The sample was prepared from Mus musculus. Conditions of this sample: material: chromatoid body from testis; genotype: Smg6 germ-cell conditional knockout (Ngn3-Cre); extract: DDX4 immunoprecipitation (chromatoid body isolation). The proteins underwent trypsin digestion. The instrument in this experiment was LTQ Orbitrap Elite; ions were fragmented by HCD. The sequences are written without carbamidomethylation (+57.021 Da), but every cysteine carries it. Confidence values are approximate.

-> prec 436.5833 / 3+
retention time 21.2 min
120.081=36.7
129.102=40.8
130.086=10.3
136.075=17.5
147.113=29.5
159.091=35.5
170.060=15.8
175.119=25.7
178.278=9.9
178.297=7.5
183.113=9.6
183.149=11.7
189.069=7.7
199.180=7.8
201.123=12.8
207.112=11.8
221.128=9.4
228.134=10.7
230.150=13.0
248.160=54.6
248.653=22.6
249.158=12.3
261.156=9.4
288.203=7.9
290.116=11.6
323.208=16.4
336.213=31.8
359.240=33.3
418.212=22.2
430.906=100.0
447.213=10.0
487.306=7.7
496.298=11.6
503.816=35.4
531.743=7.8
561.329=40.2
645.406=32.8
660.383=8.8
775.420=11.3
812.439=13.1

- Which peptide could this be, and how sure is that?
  {"WDIRGLAHAIR": "secure"}

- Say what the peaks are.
  imm W at 159.091; y1 at 175.119; y4^2 at 248.653; y2 at 288.203; y9^3 at 336.213; y3 at 359.240; precursor-NH3^3 at 430.906; y4 at 496.298; y9^2 at 503.816; y10^2 at 561.329; b7 at 812.439